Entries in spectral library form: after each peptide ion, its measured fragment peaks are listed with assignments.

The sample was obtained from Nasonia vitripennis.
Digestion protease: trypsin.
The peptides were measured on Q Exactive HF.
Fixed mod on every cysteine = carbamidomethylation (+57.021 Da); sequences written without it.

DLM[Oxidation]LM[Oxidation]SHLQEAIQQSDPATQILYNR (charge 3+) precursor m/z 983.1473
```
240.098 9
242.149 8 internal-LQ
257.124 9 internal-QQ
289.161 10 y2+
441.170 8
452.223 23 y3+
538.297 12 y9++
565.308 21 y4+
615.776 13 b10++
651.295 17 b11++
678.392 10 y5+
690.401 10
694.360 8
806.455 12 y6+
870.000 11
907.496 15 y7+
919.408 9
973.451 10 b8+
974.467 10
1075.588 100 y9+
1079.570 15
1101.505 10 b9+
1102.529 8
1160.616 29
1190.614 22 y10+
1230.555 13 b10+
1237.580 9 b11-CH4SO+
1249.606 8
1277.649 33 y11+
1279.619 18
1280.601 17
1301.587 31 b11+
1350.676 12 b12-CH4SO+
1388.678 7 y12-NH3+
1394.750 13
1395.779 11
1405.696 17 y12+
1414.667 32 b12+
1533.762 12 y13+
1542.748 10
```
Certainty: 99%

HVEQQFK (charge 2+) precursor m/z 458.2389
```
70.066 16
72.081 14 V immonium
84.045 18 E-H2O immonium
84.081 72 K-NH3 immonium
86.097 48
101.071 14 Q immonium
101.108 4 K immonium
102.056 19 E immonium
104.053 17
110.072 100 H immonium
120.081 24 F immonium
129.065 5
129.102 100 y1-H2O+
130.086 32 y1-NH3+
136.076 13
138.066 4
147.113 62 y1+
175.119 11
184.197 4
197.128 11
209.140 38 a2+
215.138 4
217.082 6
237.135 32 b2+
240.132 5
244.165 4
246.180 6
247.622 4 b4++
273.132 4
294.180 13 y2+
383.225 4
409.225 5
442.301 4
452.575 4
494.236 6 b4+
511.264 6
622.289 10 b5+
673.417 4
679.334 18 y5+
778.404 11 y6+
```
Certainty: 99%